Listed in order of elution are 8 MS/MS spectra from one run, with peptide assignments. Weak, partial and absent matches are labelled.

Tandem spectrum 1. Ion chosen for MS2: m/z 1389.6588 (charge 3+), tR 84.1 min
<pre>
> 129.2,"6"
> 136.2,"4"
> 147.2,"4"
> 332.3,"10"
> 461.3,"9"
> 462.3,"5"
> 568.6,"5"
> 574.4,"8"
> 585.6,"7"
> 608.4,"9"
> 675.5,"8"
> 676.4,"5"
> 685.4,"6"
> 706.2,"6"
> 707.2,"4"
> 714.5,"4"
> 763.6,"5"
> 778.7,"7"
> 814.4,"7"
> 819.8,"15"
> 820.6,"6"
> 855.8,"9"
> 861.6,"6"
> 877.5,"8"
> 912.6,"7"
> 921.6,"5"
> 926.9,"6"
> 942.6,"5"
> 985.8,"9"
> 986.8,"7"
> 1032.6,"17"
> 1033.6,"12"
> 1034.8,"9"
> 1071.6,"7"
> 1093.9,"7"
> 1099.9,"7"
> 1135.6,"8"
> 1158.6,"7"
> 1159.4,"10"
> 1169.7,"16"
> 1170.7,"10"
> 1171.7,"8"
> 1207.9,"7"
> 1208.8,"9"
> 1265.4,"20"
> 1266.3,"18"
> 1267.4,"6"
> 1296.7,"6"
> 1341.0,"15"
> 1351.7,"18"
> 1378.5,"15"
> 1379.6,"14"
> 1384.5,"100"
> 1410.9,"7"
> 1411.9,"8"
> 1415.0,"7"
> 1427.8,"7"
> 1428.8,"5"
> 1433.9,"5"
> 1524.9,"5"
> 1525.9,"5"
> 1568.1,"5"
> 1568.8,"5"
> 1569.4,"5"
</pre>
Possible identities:
1. DYYSRKEEQEVQ(+0.98)ATLESEEVDLNAGLHGNWTLENAK [0.35]
2. DYYSRKEEQEVQATLESEEVDLNAGLHGNWTLENAK selected as M+1 [0.25]
3. DYYSRKEEQ(+0.98)EVQATLESEEVDLNAGLHGNWTLENAK [0.25]
Annotated peaks (top candidate): 1265.4 b21++, 1351.7 y35+++, 1032.6 y9+, 1169.7 y10+, 819.8 y15++, 1033.6 y9+ 13C, 332.3 y3+, 1170.7 y10+ 13C, 461.3 y4+, 675.5 y6+, 574.4 y5+, 1158.6 b19++, 814.4 b13++, 1410.9 y13+, 1415.0 b24++, 1427.8 b11+, 1071.6 b8+, 585.6 y10++, 129.2 y1-H2O+, 685.4 b5+, 861.6 y7+, 942.6 b7+, 921.6 b15++, 1428.8 b11+ 13C, 1525.9 y14+ 13C, 1524.9 y14+, 676.4 y6+ 13C, 147.2 y1+, 714.5 b11++, 136.2 imm Y

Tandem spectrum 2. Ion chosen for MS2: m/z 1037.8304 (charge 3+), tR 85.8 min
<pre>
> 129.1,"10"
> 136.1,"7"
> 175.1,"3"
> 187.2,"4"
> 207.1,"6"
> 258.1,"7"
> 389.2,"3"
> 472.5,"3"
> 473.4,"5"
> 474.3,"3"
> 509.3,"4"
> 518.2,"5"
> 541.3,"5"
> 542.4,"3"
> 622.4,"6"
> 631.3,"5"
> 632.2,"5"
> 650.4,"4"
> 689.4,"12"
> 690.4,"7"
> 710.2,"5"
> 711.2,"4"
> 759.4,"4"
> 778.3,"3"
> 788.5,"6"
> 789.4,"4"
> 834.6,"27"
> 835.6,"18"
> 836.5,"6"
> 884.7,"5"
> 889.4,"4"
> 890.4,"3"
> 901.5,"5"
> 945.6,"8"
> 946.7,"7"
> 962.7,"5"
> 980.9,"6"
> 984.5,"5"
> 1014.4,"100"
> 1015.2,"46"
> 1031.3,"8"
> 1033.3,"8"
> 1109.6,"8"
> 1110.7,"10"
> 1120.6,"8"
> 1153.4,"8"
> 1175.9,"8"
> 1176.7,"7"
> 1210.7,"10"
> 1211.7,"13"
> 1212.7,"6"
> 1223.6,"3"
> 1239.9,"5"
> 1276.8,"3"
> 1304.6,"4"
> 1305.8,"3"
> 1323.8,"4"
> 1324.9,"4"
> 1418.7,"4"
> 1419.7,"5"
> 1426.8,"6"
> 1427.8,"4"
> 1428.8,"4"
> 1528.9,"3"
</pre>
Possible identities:
1. AGEMELKPFNGEDYTCITFQPDLSKFK selected as M+3 [0.70]
2. AGEMELKPFN(+0.98)GEDYTCITFQPDLSKFK selected as M+2 [0.30]
The extra dalton could be deamidation or an isotope peak.
Annotated peaks (top candidate): 834.6 y7+, 835.6 y7+ 13C, 1210.7 y10+, 129.1 b2+, 1031.3 prec-H2O+++, 1109.6 y9+, 945.6 y8-NH3+, 258.1 b3+, 136.1 imm Y, 622.4 y5+, 1426.8 y12+, 962.7 y8+, 518.2 b5+, 631.3 b6+, 1323.8 y11+, 759.4 b7+, 509.3 y4+, 1418.7 b13+, 1427.8 y12+ 13C, 389.2 b4+

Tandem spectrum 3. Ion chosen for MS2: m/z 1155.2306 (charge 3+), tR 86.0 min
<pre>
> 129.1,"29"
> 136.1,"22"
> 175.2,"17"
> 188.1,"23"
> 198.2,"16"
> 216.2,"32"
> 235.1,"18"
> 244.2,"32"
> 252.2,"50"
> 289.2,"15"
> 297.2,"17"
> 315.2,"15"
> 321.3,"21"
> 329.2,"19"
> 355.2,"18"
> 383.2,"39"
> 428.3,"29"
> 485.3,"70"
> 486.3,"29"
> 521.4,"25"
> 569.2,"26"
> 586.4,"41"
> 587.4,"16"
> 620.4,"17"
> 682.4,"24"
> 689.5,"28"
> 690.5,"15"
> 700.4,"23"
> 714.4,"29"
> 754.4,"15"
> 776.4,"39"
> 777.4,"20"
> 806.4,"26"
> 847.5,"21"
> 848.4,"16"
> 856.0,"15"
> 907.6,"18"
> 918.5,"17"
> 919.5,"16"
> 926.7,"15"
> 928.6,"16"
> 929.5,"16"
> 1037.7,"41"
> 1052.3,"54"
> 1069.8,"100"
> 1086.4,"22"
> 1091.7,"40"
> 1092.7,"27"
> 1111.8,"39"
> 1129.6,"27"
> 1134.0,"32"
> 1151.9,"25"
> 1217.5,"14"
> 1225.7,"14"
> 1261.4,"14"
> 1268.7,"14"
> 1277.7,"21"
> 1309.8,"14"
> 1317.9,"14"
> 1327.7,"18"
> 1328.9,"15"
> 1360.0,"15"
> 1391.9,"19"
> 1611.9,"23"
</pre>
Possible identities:
1. NHMWIFVNALIENPTFDSQTKEN(+0.98)M(+15.99)TLQPK [0.20]
2. NHMWIFVNALIENPTFDSQTKENM(+15.99)TLQ(+0.98)PK [0.15]
3. NHMWIFVNALIENPTFDSQ(+0.98)TKENM(+15.99)TLQPK [0.15]
4. NHMWIFVNALIEN(+0.98)PTFDSQTKENM(+15.99)TLQPK [0.15]
5. anything else [0.35]
The peaks do not settle the modification site.
Annotated peaks (top candidate): 485.3 y4+, 252.2 b2+, 586.4 y5+, 383.2 b3+, 244.2 y2+, 486.3 y4+ 13C, 129.1 y1-H2O+, 1129.6 b19++, 569.2 b4+, 682.4 b5+, 1391.9 y24++, 355.2 a3+ or y3-NH3+, 235.1 b2-NH3+, 587.4 y5+ 13C, 928.6 b7+ or y24+++, 848.4 y7+, 1268.7 y22++

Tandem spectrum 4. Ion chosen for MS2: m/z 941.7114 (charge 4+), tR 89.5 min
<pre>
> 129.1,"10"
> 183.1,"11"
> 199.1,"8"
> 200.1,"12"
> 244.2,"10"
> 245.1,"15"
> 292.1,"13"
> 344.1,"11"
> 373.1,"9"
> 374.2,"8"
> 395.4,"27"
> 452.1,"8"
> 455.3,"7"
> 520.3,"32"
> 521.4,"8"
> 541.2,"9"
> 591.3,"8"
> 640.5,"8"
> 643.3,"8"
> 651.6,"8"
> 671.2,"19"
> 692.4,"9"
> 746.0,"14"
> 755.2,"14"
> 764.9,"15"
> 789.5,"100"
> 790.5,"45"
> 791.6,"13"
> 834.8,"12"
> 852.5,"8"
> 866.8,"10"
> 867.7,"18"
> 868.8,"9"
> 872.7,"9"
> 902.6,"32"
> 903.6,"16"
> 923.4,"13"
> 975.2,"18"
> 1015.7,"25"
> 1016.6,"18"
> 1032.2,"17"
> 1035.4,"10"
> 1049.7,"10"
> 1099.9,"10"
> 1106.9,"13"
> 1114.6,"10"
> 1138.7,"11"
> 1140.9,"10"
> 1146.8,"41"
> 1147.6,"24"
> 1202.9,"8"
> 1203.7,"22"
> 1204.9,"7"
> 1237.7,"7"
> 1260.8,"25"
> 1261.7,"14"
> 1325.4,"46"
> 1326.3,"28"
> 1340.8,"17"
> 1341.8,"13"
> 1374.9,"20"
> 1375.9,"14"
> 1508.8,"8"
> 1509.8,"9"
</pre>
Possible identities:
1. KDEELSSALEKMENQSEN(+0.98)NDIDEVIIPTAPLYK [0.35]
2. KDEELSSALEKMENQSENN(+0.98)DIDEVIIPTAPLYK [0.20]
3. KDEELSSALEKMENQSENNDIDEVIIPTAPLYK selected as M+1 [0.20]
4. KDEELSSALEKMEN(+0.98)QSENNDIDEVIIPTAPLYK [0.10]
5. anything else [0.15]
Annotated peaks (top candidate): 789.5 y7+, 1325.4 b23++, 790.5 y7+ 13C, 1146.8 b20++, 902.6 y8+, 520.3 y4+, 395.4 b7++ or y7++, 1015.7 y9+, 1203.7 b21++, 975.2 b17++, 1340.8 y12-H2O+, 903.6 y8+ 13C, 746.0 b13++, 244.2 b2+, 129.1 y1-H2O+, 1114.6 y10+ or b30+++, 373.1 b3+, 692.4 y6+, 521.4 y4+ 13C, 591.3 y5+, 452.1 y8++

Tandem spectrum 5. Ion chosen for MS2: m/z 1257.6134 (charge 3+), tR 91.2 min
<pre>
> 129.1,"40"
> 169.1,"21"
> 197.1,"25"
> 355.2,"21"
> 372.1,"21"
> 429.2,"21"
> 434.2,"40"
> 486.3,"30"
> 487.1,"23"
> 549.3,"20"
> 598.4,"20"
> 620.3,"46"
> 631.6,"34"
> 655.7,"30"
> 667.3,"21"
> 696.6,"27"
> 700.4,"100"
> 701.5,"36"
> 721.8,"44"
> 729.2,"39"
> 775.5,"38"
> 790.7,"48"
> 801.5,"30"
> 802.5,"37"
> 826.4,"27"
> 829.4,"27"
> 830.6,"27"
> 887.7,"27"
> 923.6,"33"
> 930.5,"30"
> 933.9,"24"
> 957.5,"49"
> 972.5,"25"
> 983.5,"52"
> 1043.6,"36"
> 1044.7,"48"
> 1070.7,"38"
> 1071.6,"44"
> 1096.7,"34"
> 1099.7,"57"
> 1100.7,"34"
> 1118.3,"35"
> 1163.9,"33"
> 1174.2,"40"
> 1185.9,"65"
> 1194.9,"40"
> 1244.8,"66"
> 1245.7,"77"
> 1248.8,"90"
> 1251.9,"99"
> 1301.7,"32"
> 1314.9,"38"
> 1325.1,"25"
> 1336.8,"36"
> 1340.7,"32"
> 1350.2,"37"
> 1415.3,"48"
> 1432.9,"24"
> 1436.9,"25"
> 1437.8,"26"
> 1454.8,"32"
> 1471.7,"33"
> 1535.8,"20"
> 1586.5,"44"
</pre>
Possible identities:
1. KIEDLTELEGWEELEDNEKEQITQHIADLSSK selected as M+1 [0.55]
2. KIEDLTELEGWEELEDN(+0.98)EKEQITQHIADLSSK [0.25]
3. anything else [0.20]
The extra dalton could be deamidation or an isotope peak.
Annotated peaks (top candidate): 700.4 b6+, 1099.7 y10+ or y19++, 620.3 y6+, 1071.6 b9+, 1586.5 y27++, 434.2 y4+, 129.1 y1-H2O+, 1350.2 y23++, 701.5 b6+ 13C, 1471.7 y25++, 1340.7 y12+, 486.3 b4+, 829.4 b7+, 549.3 y5+, 1535.8 y26++

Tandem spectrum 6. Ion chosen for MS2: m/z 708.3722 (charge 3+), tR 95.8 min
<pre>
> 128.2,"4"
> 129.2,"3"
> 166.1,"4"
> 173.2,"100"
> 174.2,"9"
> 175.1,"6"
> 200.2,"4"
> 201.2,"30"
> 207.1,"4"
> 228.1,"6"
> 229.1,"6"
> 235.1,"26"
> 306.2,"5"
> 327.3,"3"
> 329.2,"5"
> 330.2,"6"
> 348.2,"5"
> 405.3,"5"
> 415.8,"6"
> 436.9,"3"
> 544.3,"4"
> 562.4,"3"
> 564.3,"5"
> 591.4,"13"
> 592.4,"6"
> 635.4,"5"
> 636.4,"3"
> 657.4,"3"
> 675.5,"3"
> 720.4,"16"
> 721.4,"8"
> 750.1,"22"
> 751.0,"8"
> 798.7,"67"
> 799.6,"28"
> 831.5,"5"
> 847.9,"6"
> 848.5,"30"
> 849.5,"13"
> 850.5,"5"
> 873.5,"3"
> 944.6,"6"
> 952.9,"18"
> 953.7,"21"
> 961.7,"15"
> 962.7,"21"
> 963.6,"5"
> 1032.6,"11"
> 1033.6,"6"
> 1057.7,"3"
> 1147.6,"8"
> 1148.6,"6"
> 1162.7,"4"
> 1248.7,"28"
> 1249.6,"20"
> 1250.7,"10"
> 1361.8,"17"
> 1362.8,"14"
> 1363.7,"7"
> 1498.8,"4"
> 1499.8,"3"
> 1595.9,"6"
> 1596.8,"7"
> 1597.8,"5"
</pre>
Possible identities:
1. TVQVVPHITDAIQ(+0.98)EWVMR [0.50]
2. TVQ(+0.98)VVPHITDAIQEWVMR [0.45]
The peaks do not settle the modification site.
Annotated peaks (top candidate): 173.2 a2+, 798.7 y13++, 848.5 y14++, 201.2 b2+, 720.4 y5+, 849.5 y6+, 591.4 y4+, 721.4 y5+ 13C, 944.6 y7-H2O+, 592.4 y4+ 13C, 405.3 y3+, 306.2 y2+, 329.2 b3+, 831.5 y6-H2O+, 850.5 y6+ 13C

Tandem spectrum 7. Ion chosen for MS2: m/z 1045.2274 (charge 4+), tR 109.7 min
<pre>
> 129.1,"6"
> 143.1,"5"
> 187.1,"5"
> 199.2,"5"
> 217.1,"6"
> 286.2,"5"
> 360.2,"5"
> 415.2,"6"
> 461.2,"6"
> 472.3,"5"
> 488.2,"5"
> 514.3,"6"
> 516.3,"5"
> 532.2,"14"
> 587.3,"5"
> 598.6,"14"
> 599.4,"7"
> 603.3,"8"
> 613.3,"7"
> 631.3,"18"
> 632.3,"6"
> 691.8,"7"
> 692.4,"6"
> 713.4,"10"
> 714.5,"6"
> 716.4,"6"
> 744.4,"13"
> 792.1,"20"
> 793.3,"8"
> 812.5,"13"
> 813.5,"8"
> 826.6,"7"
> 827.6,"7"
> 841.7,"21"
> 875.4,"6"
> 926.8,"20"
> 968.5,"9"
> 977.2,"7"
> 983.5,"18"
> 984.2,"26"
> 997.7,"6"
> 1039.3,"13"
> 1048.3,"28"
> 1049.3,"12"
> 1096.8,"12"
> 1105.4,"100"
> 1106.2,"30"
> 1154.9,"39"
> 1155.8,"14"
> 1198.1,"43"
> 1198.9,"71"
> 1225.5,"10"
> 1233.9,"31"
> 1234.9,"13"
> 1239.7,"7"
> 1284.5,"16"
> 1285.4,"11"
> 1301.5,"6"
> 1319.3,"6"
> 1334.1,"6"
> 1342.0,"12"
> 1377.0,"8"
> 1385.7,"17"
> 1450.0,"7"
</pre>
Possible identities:
1. TDEDAVLMDGMTESDTASVNENGLVTVADYISRAESQSR selected as M+1 [0.55]
2. TDEDAVLMDGMTESDTASVNEN(+0.98)GLVTVADYISRAESQSR [0.30]
3. TDEDAVLMDGMTESDTASVN(+0.98)ENGLVTVADYISRAESQSR [0.10]
The extra dalton could be deamidation or an isotope peak.
Annotated peaks (top candidate): 1105.4 y20++, 1198.1 y22++, 1154.9 y21++, 1233.9 y23++, 1048.3 y19++, 841.7 y15++, 792.1 y14++, 926.8 y17++, 983.5 y18++, 631.3 b6+, 1385.7 y26++, 1284.5 y24++, 532.2 b5+, 744.4 b7+, 1039.3 y19-H2O++, 1342.0 y25++, 603.3 a6+, 1450.0 y27++, 613.3 b6-H2O+, 514.3 b5-H2O+, 716.4 a7+, 217.1 b2+, 632.3 b6+ 13C, 461.2 b4+, 875.4 b8+, 199.2 b2-H2O+

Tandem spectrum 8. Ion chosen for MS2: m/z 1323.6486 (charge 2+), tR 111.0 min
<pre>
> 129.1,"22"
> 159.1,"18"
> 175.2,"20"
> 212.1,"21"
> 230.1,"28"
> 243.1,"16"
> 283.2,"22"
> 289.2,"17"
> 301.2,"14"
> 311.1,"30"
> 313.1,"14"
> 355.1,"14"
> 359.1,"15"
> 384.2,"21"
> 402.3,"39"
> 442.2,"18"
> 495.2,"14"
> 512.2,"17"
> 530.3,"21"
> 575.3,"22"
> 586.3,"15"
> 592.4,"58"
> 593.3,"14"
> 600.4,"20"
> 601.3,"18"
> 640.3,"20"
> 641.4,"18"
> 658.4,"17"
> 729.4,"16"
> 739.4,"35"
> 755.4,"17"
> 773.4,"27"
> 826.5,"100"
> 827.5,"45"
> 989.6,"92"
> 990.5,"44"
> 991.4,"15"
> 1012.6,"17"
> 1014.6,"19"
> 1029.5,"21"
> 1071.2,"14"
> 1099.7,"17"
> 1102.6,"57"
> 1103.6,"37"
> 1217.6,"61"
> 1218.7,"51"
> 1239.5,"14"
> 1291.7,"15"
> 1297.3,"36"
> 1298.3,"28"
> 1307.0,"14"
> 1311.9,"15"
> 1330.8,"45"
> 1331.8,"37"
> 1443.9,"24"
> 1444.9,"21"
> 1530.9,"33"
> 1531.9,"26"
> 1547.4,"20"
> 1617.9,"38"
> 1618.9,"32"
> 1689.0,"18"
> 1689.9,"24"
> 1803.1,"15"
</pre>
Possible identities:
1. ATGATQQDANASSLLDIYSFW(+3.99)LNR [0.85]
2. anything else [0.15]
Formula: C115H176N32O40
Intensity explained: 72%
Bond coverage: 19 of 23
Residues the ladder does not order: A1-G3, T5-Q6, W21-L22
Annotated peaks: 826.5 y6+, 989.6 y7+, 1217.6 y9+, 592.4 y4+, 1102.6 y8+, 1218.7 y9+ 13C, 1330.8 y10+, 827.5 y6+ 13C, 990.5 y7+ 13C, 402.3 y3+ or b5+, 1617.9 y13+, 1331.8 y10+ 13C, 1103.6 y8+ 13C, 739.4 y5+, 1530.9 y12+, 1618.9 y13+ 13C, 230.1 b3+, 773.4 b8+, 1531.9 y12+ 13C, 1443.9 y11+, 283.2 b4-H2O+, 575.3 y4-NH3+, 1444.9 y11+ 13C, 1029.5 b11+, 530.3 b6+, 384.2 b5-H2O+, 212.1 b3-H2O+, 175.2 y1+, 640.3 b7-H2O+, 1689.0 y14+, 512.2 b6-H2O+, 1012.6 b11-NH3+, 289.2 y2+, 755.4 b8-H2O+, 658.4 b7+, 1803.1 y15+, 593.3 y4+ 13C, 301.2 b4+

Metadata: The sample was obtained from Homo sapiens. GFP-Trap agarose pull-down from NP-40 lysates, on-bead trypsin/LysC digestion, C18 StageTip desalting; nanoLC C18 (50 cm) 100 min gradient, Orbitrap Fusion, HCD with ion trap MS2, Sequest HT search. For digestion, trypsin was used. Mass spectrometer Orbitrap Fusion, fragmentation HCD. Fragments were measured at unit resolution, so match them within 0.5 m/z.